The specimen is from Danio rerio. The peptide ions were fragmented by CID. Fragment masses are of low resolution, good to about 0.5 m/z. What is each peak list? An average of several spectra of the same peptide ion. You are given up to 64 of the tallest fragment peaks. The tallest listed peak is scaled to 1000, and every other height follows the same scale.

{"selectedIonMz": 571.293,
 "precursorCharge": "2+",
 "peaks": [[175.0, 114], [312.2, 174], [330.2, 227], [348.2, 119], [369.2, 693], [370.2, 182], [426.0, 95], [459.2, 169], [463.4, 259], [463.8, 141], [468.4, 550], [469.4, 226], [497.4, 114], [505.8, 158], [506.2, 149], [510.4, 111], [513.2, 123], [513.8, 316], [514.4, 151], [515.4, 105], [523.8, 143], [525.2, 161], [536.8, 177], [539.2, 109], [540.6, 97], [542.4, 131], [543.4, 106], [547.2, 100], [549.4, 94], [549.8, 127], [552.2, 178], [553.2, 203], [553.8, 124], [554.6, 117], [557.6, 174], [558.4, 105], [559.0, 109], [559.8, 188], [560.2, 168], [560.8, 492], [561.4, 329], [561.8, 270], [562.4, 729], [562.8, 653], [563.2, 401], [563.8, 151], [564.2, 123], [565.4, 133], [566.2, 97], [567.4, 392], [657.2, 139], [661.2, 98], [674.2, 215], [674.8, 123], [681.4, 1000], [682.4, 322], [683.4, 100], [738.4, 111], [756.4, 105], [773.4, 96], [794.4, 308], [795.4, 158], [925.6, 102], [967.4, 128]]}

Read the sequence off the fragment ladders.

Taking the precursor at m/z 571.293 with its charge of 2+, we get a neutral mass of 1140.571 Da.

Reading from the C-terminal end, the y series starts at water plus a proton (19.018):
y1 175.0: +156.0 = R
y2 312.2: +137.2 = H
y3 369.2: +57.0 = G
y4 468.4: +99.2 = V
y5 567.4: +99.0 = V
y6 681.4: +114.0 = N
y7 794.4: +113.0 = L/I
y8 925.6: +131.2 = M
Step from the last y ion to MH+: 216.0 = tentatively C + L/I, or D + T, or E + S, order unknown

b series, read from the N-terminus, starting from a proton (1.007):
b? 348.2: +347.2 = an unresolved gap
b? 773.4: +425.2 = an unresolved gap
b? 967.4: +194.0 = tentatively G + H, or P + P, order unknown
Step from the last b ion to MH+ less water: 156.2 = R

These steps get as far as [216.0]MLNVVGHR, leaving the gaps open. L is written for L/I.

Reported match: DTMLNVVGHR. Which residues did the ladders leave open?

Gap 216.0 -> DT (216.075)
Calculated mass 1140.571 Da; observed 1140.571 Da.

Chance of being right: 0.99
Explained peaks:
175.0 → y1
312.2 → y2
369.2 → y3
468.4 → y4
567.4 → y5
681.4 → y6
794.4 → y7
925.6 → y8
463.4 → y8^2
513.8 → y9^2
348.2 → b3
773.4 → b7
967.4 → b9
330.2 → b3-H2O
756.4 → b7-NH3
562.4 → parent-H2O^2
370.2 → y3 isotope
469.4 → y4 isotope
682.4 → y6 isotope
795.4 → y7 isotope